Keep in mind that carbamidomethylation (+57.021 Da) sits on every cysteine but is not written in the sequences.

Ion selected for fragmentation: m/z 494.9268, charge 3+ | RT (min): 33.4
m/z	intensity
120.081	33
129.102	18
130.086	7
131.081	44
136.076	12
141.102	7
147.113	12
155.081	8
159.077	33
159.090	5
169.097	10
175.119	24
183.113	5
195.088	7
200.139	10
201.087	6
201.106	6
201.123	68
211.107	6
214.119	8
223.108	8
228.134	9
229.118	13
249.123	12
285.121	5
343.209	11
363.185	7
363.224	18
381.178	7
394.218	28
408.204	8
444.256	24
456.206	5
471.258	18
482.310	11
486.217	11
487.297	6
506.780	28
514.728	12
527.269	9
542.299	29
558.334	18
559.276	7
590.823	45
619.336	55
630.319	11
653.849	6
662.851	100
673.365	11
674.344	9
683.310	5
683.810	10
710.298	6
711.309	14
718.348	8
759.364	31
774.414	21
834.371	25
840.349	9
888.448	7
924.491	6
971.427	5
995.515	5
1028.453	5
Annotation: 175.119 is y1 +R, 482.310 is y4 +PLP, 363.224 is y6^2 +SR, 471.258 is y8^2 +SE, 506.780 is y9^2 +A, 542.299 is y10^2 +A, 590.823 is y11^2 +P, 619.336 is y12^2 +G, 662.851 is y13^2 +S, 159.077 is b2 +SA, 924.491 is y8-NH3, 653.849 is y13-H2O^2, 285.121 is b4-H2O, 131.081 is a2, 141.102 is internal-PA-CO, 155.081 is internal-GP, 169.097 is internal-PA, 456.206 is internal-PAASE
ID: SASGPAASESRPLPR [99%]
Chemical formula: C61H103N21O22
Calculated mass: 1481.7587 Da
Precursor error: -0.1 ppm
Matched intensity: 44%
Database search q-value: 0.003
Protein's organism: Homo sapiens

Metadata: Sample source (organism): Homo sapiens. The sample: strain: HEK 293 Jump In T-REx; material: cells; genotype: overexpression of strep-HA-tagged SLC15A3; treatment: doxycycline induction; dose: 1 µg/mL doxycycline; time: 24 h induction; medium: high-glucose DMEM with 10% FBS; extract: StrepTactin affinity purification. The protein sample was treated with trypsin for digestion. The instrument in this experiment was Q Exactive; ions were fragmented by HCD.